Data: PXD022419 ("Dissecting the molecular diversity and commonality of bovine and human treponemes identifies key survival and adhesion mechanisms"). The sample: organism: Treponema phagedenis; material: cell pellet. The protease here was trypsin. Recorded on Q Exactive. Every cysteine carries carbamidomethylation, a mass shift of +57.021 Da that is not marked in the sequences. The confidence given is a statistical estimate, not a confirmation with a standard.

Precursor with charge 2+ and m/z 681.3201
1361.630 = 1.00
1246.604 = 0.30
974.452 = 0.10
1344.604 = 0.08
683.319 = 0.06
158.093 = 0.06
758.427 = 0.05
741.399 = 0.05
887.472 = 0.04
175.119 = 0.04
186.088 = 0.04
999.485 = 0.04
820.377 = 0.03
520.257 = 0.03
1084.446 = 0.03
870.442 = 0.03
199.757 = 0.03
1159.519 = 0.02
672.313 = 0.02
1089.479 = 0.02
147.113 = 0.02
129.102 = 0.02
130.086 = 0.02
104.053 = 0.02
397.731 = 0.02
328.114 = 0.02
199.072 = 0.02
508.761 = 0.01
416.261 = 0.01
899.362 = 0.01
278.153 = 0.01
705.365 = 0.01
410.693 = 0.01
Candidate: DTEEEGREQLR
Match probability: 99%
Alternatives: none in contention
Molecular formula: C53H88N18O24
Error: +2.8 ppm
Explained intensity: 73%
Backbone bonds with an ion: 6 of 10
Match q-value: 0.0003
Residues whose order the peaks leave open: T2-E3, G6-E8, Q9-L10
Fragment assignments: y1 175.12 | y3 416.26 | y6 758.43 | y7 887.47 | y8++ 508.76 | y10 1246.60 | y1-NH3 158.09 | y6-NH3 741.40 | y7-NH3 870.44 | y8-NH3 999.49 | b2-H2O 199.07 | b3-H2O 328.11 | precursor-H2O++ 672.31 | precursor 1361.63